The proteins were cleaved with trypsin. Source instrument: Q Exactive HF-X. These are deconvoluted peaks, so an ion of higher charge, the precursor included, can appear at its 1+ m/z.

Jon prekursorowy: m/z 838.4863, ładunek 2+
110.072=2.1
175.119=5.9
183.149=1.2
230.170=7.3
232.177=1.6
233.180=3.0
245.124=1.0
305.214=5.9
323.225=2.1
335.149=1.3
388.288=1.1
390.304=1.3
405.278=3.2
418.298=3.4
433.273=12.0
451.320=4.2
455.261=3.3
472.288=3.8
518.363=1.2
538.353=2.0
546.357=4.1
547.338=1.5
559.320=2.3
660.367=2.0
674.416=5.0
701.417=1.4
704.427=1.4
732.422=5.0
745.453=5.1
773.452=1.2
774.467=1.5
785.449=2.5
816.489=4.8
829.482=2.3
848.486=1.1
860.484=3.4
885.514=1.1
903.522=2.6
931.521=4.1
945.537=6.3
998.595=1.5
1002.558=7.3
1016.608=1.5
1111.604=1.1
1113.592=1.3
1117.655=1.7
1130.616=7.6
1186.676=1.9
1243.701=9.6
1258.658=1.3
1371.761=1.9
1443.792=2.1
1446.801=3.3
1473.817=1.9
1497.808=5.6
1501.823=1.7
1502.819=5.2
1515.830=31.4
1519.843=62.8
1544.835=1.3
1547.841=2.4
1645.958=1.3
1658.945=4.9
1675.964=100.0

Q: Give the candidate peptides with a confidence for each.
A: [TMTpro]-QLQAASLTSPLSR (very strong, 99%)

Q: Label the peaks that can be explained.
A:
1675.964	precursor+
433.273	b1+
1243.701	y12+
1130.616	y11+
1002.558	y10+
305.214	tag ion
175.119	y1+
745.453	b4+
674.416	b3+
816.489	b5+
931.521	y9+
546.357	b2+
472.288	y4+
860.484	y8+
455.261	y4-NH3+
405.278	a1+
903.522	b6+
559.320	y5+
829.482	precursor-H2O++
660.367	y6+
1186.676	b9-H2O+
1117.655	b8+
1016.608	b7+
998.595	b7-H2O+
1113.592	y11-NH3+
773.452	y7+
518.363	a2+
885.514	b6-H2O+
245.124	y2-NH3+

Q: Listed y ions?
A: y1, y4, y5, y6, y7, y8, y9, y10, y11 and y12.